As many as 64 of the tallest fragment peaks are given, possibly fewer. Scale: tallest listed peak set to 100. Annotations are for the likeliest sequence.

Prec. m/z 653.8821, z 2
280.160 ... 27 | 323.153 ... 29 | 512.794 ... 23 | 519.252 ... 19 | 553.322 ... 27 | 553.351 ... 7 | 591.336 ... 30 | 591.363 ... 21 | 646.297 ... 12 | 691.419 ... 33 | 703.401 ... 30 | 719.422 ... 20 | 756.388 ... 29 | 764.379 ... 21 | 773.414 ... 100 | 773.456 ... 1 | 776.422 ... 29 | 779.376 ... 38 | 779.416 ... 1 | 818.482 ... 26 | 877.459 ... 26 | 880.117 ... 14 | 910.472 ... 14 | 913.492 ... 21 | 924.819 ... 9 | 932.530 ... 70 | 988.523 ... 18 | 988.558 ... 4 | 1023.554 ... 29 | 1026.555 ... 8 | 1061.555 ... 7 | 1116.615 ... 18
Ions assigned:
591.363	b6
691.419	a7
719.422	b7
756.388	y7-NH3
773.414	y7
818.482	b8
910.472	y8
932.530	b9
1023.554	y9
1061.555	b10
First choice: LAVLHGQVNEVK (firm, 99%)
Calculated monoisotopic mass: 1305.7405 Da | Mass error: +7.0 ppm | Share of listed intensity explained: 46% | Bond coverage: 8 of 11 | Observed mass: 1305.750 Da | Residues the ladder does not order: L1-V3, V11-K12

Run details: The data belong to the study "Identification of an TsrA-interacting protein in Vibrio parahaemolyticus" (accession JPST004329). The protease used was trypsin.